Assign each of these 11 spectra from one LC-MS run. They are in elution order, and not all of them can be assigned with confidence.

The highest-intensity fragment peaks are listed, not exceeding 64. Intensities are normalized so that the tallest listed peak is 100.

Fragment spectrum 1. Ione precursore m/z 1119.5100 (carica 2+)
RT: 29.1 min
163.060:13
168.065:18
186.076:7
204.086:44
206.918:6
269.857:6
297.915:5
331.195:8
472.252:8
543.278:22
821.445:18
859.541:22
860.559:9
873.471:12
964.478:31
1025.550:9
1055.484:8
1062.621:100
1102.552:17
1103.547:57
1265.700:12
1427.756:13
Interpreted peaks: y_4 at 472.252, y_5 at 543.278
Suggested sequence: DPWEPPREGREESEAEAPR at M+1, probability 60% / something unlisted, probability 40%

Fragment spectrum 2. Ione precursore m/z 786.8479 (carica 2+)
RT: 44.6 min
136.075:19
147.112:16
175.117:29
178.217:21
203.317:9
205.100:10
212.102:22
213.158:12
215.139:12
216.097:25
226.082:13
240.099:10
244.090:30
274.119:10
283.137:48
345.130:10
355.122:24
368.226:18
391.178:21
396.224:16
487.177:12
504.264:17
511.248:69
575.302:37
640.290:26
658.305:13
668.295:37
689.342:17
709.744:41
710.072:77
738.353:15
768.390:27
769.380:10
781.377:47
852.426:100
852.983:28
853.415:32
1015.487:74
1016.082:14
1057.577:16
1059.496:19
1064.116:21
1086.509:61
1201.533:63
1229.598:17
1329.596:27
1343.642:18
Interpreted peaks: y_1 at 175.117, y_5 at 668.295, y_6 at 781.377, y_7 at 852.426, y_8 at 1015.487, y_9 at 1086.509, y_10 at 1201.533, y_11 at 1329.596, b_2 at 244.090, b_4 at 487.177, b_2-H2O at 226.082, b_3-NH3 at 355.122, a_2 at 216.097, imm. Y at 136.075
Suggested sequence: NEQDAYAINS(fo)YTR, probability 60% / NEQDAYAINSYT(fo)R, probability 25% / something unlisted, probability 15%
The peaks do not settle the modification site.

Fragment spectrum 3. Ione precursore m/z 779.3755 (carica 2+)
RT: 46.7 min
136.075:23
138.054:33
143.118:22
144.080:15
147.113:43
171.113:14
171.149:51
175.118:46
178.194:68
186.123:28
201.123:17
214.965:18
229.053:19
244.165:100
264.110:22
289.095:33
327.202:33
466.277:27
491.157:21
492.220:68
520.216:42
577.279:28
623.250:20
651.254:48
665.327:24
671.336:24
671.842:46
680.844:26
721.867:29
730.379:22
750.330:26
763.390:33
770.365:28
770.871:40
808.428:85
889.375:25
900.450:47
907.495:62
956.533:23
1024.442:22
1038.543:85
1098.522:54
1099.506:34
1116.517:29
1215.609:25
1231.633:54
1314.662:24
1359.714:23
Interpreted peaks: y_1 at 175.118, y_3 at 466.277, y_6 at 808.428, y_7 at 907.495, y_8 at 1038.543, y_11^2+ at 665.327, y_12^2+ at 721.867, b_5 at 520.216, b_6 at 651.254, b_7 at 750.330, y_10-NH3 at 1215.609, a_2 at 201.123, a_5 at 492.220, prec-H2O^2+ at 770.365, prec-NH3^2+ at 770.871, internal-VNL at 327.202, imm. Y at 136.075
Suggested sequence: DID(-h2o)GHMVNLDKYR, probability 40% / something unlisted, probability 60%

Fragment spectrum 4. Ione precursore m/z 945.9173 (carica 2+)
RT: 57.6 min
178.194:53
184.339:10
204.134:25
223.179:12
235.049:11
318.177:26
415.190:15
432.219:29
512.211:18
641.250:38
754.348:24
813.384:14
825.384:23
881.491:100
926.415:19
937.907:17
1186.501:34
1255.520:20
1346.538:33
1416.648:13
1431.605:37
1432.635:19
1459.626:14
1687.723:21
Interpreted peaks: y_2 at 204.134, y_3 at 318.177, y_4 at 432.219, b_3 at 415.190, b_4 at 512.211, b_5 at 641.250, b_6 at 754.348, b_7 at 825.384, b_8 at 926.415, b_10 at 1186.501, b_11 at 1346.538, b_12 at 1459.626, b_14 at 1687.723
Suggested sequence: ERED(-h2o)EIATMEC(cam)INNGK, probability 60% / E(-h2o)REDEIATMEC(cam)INNGK, probability 10% / ERE(-h2o)DEIATMEC(cam)INNGK, probability 10% / something unlisted, probability 20%
The peaks do not settle the modification site.

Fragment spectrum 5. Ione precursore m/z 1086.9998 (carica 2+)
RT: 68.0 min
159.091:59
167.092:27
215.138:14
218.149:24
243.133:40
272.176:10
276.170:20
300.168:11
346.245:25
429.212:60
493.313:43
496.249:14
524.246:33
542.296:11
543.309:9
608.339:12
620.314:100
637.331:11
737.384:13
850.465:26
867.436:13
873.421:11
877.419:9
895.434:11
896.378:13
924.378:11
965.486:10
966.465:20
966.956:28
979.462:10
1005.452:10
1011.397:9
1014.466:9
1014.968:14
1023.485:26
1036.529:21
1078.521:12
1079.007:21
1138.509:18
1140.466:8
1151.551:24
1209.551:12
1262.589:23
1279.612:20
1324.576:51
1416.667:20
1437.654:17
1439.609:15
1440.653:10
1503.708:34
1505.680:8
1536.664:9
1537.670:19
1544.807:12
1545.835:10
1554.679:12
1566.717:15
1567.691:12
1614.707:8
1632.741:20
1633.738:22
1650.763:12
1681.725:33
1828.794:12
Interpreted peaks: y_5 at 620.314, y_13 at 1536.664, b_4 at 524.246, b_5 at 637.331, b_14-H2O at 1632.741, a_4 at 496.249, b_14-H2O 13C at 1633.738
Suggested sequence: SELH(cam)IENLNMEADPGQYR, probability 35% / something unlisted, probability 65%

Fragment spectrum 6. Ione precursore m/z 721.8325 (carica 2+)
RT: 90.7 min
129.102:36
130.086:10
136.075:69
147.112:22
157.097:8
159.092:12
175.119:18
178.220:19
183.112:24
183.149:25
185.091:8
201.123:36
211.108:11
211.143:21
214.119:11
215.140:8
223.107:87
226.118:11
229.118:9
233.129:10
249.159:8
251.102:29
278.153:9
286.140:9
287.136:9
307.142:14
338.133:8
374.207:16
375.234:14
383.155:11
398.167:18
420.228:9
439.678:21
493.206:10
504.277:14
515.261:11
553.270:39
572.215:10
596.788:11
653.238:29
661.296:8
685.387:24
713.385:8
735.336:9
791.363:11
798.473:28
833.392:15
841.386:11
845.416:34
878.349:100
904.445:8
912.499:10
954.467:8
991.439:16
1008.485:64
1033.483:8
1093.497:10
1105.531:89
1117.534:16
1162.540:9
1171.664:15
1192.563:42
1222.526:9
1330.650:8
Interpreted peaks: y_1 at 175.119, y_3 at 375.234, y_4 at 504.277, y_7 at 845.416, y_8 at 1008.485, y_9 at 1105.531, y_9^2+ at 553.270, y_10 at 1192.563, y_10^2+ at 596.788, b_2 at 251.102, b_3 at 338.133, a_2 at 223.107, internal-SP-CO at 157.097, internal-SI-H2O at 183.112, internal-SP at 185.091, internal-SI at 201.123, imm. Y at 136.075
Suggested sequence: SYSPYD(-h2o)MLESIR, probability 85% / something unlisted, probability 15%

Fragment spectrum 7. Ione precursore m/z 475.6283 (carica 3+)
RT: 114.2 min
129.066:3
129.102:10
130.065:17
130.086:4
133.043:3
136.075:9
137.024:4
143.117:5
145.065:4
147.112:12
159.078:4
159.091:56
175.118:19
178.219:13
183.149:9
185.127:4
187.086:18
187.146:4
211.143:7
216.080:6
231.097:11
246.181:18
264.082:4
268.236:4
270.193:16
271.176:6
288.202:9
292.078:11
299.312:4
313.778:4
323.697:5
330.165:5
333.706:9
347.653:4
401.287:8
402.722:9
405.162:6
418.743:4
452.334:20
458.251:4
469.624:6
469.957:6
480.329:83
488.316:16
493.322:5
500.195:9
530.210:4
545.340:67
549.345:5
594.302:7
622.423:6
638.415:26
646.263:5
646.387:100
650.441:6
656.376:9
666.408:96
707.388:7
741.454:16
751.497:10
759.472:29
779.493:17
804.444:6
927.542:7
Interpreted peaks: y_1 at 175.118, y_2 at 288.202, y_3 at 401.287, y_4 at 488.316, y_5 at 545.340, y_6 at 646.387, y_6^2+ at 323.697, y_7 at 759.472, b_2 at 270.193, b_4 at 480.329, b_5 at 666.408, b_5^2+ at 333.706, b_6 at 779.493, y_2-NH3 at 271.176, y_7-H2O at 741.454, y_8-H2O at 927.542, a_4 at 452.334, a_5 at 638.415, a_6 at 751.497, prec-H2O^3+ at 469.624, prec-NH3^3+ at 469.957, internal-TG at 159.078, internal-IP-CO at 183.149, internal-IP at 211.143, imm. W at 159.091
Suggested sequence: RIPLWLTGSLLR, probability 99%

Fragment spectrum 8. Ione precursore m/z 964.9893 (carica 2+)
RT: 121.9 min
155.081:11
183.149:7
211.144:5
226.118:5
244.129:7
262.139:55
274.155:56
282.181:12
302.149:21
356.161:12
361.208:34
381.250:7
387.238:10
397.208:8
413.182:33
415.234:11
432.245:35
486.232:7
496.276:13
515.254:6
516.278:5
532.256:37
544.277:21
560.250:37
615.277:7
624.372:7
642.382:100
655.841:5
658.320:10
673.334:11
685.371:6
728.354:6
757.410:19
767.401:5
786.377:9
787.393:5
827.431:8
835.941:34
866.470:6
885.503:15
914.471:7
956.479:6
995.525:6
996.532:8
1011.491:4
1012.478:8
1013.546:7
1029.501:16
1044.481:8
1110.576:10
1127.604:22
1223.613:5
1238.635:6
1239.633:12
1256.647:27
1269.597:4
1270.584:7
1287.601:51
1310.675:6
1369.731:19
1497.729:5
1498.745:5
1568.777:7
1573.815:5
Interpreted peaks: y_2 at 262.139, y_3 at 361.208, y_4 at 432.245, y_6 at 642.382, y_7 at 757.410, y_8 at 885.503, y_10 at 1127.604, y_11 at 1256.647, y_12 at 1369.731, y_12^2+ at 685.371, y_14 at 1573.815, y_15^2+ at 835.941, b_3 at 356.161, b_4 at 413.182, b_5 at 560.250, b_6 at 673.334, b_9 at 1044.481, b_11 at 1287.601, b_13 at 1497.729, b_14 at 1568.777, y_2-H2O at 244.129, y_6-H2O at 624.372, y_9-NH3 at 996.532, y_10-NH3 at 1110.576, y_11-H2O at 1238.635, y_15-NH3^2+ at 827.431, b_11-H2O at 1269.597, b_11-NH3 at 1270.584, a_5 at 532.256, prec-NH3^2+ at 956.479, internal-PG at 155.081, internal-PL-CO at 183.149, internal-PL at 211.144, internal-PLA at 282.181, internal-FPG at 302.149, internal-PLAV at 381.250, internal-DPLA at 397.208, internal-PGFL at 415.234, internal-NQKD at 486.232, internal-PLAVD at 496.276, internal-PGFLE at 544.277, internal-PGFLEN at 658.320
Suggested sequence: (pyro)-EFPGFLENQKDPLAVDK, probability 75% / something unlisted, probability 25%

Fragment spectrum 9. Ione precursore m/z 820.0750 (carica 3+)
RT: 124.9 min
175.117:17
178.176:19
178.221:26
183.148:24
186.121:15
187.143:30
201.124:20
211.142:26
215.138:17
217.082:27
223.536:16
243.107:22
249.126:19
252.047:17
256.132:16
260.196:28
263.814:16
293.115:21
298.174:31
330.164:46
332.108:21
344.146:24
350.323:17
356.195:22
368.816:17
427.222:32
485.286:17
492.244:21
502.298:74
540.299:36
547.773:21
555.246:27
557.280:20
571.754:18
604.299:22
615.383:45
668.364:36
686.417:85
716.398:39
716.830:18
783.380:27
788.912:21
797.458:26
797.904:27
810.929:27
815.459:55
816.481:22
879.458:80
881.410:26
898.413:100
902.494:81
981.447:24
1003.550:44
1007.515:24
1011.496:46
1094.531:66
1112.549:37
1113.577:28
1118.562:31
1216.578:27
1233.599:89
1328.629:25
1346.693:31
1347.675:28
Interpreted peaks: y_2 at 260.196, y_4 at 502.298, y_5 at 615.383, y_6 at 686.417, y_7 at 815.459, y_8 at 902.494, y_9 at 1003.550, y_10 at 1118.562, y_11 at 1233.599, y_12 at 1346.693, b_2 at 211.142, b_3 at 298.174, b_4 at 427.222, b_5 at 540.299, b_6 at 668.364, b_7 at 783.380, b_8 at 898.413, b_9 at 1011.496, b_10 at 1112.549, y_3-NH3^2+ at 186.121, y_7-H2O at 797.458, y_11-NH3 at 1216.578, y_18-H2O^2+ at 1007.515, b_10-H2O at 1094.531, a_2 at 183.148, internal-LT-CO at 187.143, internal-LS at 201.124, internal-LT at 215.138, internal-SE at 217.082, internal-NQ at 243.107, internal-LSE at 330.164, internal-DDT at 332.108, internal-DDL at 344.146
Suggested sequence: PLSELQDDLTLDDTSEALNQLK, probability 99%

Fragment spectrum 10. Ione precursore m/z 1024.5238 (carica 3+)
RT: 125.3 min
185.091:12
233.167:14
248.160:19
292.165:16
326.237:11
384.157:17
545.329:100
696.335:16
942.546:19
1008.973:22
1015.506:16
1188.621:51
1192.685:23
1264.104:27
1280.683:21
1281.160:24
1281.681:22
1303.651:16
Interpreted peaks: y_2 at 248.160, y_5 at 545.329, y_9 at 942.546, y_11 at 1192.685, y_23^2+ at 1188.621, y_25^2+ at 1280.683, b_3 at 384.157, b_6 at 696.335, b_19^2+ at 1008.973, b_24^2+ at 1264.104, b_25-H2O^2+ at 1303.651, internal-PS at 185.091, internal-YK at 292.165
Suggested sequence: YGYKPSPPN(deam)GC(cam)GSPLFGVHLNIGIPSLTK, probability 70% / something unlisted, probability 30%

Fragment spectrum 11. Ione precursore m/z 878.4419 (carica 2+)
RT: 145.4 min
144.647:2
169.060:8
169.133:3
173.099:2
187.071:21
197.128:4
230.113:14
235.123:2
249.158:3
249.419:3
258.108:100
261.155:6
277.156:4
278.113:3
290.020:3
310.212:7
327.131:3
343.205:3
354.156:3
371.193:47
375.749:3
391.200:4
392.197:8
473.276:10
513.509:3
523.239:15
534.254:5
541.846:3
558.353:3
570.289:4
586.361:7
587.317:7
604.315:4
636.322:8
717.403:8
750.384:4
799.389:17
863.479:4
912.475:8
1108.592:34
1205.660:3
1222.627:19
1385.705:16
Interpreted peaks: y_2 at 261.155, y_3 at 392.197, y_4 at 523.239, y_5 at 636.322, y_6 at 799.389, y_7 at 912.475, y_9 at 1108.592, y_10 at 1222.627, y_11 at 1385.705, b_2 at 187.071, b_3 at 258.108, b_4 at 371.193, b_5 at 534.254, b_2-H2O at 169.060, a_3 at 230.113, internal-PV-CO at 169.133, internal-PV at 197.128, internal-IY-CO at 249.158, internal-IY at 277.156, internal-YN at 278.113, internal-PVI at 310.212, internal-IYN at 391.200, internal-PVIY at 473.276, internal-PVIYI at 586.361, internal-PVIYIM at 717.403
Suggested sequence: (fo)-SAAIYNPVIYIMMNK, probability 80% / S(fo)AAIYNPVIYIMMNK, probability 10%
The peaks do not settle the modification site.

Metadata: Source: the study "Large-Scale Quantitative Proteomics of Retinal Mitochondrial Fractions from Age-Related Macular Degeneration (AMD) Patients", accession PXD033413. Organism of origin: Homo sapiens. RPE pellets freeze/thawed, differential centrifugation to organelle-enriched fraction; surfactant cocktail extraction, precipitation, on-pellet tryptic digestion; nano-LC (65 cm C18, 180 min) Orbitrap Fusion Lumos DDA, HCD, 240k MS1 (IonStar label-free). Conditions of this sample: material: retinal pigment epithelium, organelle-enriched fraction; clinical group: early AMD (Minnesota Grading System stage 2). The protein sample was treated with trypsin for digestion. Source instrument: Orbitrap Fusion Lumos.